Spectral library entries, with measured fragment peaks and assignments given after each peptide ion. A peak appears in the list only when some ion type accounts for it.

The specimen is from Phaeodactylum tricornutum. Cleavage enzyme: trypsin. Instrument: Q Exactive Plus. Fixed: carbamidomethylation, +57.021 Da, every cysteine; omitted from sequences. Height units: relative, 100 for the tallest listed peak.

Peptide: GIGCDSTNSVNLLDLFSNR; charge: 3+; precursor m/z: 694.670
143.117	47	a2
158.092	10	y1-17
171.112	20	b2
175.119	37	y1
187.107	6	internal SV
199.180	12	internal LL-28
200.138	33	a3
201.122	29	internal LD-28
207.112	5	internal FS-28
214.118	6	internal VN
227.174	5	internal LL
228.134	25	b3
229.117	22	internal LD
235.105	6	internal FS
301.149	12	internal NSV
333.084	11	internal GCD
342.200	6	internal LLD
359.165	6	y3-17
376.190	31	y3
506.236	6	y4-17
523.260	57	y4
636.342	65	y5
751.370	100	y6
864.459	54	y7
874.328	7	b9-18
892.333	6	b9
977.538	17	y8
1091.586	40	y9
1105.463	6	b11
Probability: 0.99

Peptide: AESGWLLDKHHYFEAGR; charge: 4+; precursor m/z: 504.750
158.091	15	y1-17
159.091	82	immonium W
173.092	42	a2
175.119	100	y1
201.087	17	b2
303.177	17	y3
331.138	19	internal SGW
440.206	12	y7^2+
508.737	13	y8^2+
572.784	14	y9^2+
579.285	27	y5
630.296	13	y10^2+
686.838	23	y11^2+
742.350	37	y6
879.407	34	y7
1016.466	17	y8
Probability: 0.99